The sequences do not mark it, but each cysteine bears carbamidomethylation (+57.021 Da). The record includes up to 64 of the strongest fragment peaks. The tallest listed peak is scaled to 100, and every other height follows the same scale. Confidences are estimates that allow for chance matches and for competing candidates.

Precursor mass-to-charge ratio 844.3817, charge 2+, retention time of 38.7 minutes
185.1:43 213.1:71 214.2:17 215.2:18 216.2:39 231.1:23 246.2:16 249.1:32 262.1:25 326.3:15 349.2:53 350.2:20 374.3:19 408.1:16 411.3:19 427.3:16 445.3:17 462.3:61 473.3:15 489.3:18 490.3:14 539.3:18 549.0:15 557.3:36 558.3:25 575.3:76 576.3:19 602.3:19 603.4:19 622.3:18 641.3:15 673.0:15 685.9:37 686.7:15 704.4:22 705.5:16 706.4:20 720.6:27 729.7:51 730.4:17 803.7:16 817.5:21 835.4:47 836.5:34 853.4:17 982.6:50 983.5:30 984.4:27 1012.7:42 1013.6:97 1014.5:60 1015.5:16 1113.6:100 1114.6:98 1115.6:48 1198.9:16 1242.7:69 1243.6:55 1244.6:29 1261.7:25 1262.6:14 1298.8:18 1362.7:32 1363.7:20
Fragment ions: [(1113.6, "y9"), (575.3, "b5 or y5"), (213.1, "b2-H2O"), (1242.7, "y10"), (462.3, "y4"), (1243.6, "y10 13C"), (349.2, "y3"), (729.7, "y12++"), (982.6, "y8"), (685.9, "y11++"), (983.5, "y8 13C"), (262.1, "y2"), (231.1, "b2"), (704.4, "y6"), (817.5, "y7-H2O"), (706.4, "b6"), (445.3, "y4-NH3"), (853.4, "b7"), (427.3, "b7++")]
Proposed sequence: DDSKEMFMEILSDK
Est. probability: 0.99
Calculated mass: 1686.7481 Da
Bond coverage: 10 of 13
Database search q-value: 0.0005

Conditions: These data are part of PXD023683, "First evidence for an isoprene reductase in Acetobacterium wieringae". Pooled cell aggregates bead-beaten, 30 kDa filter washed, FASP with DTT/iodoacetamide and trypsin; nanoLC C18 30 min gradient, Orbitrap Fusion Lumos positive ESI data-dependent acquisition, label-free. Cleaved with trypsin. The measurements used Orbitrap Fusion Lumos as the mass spectrometer and HCD for fragmentation. Fragments were measured at unit resolution, so match them within 0.5 m/z.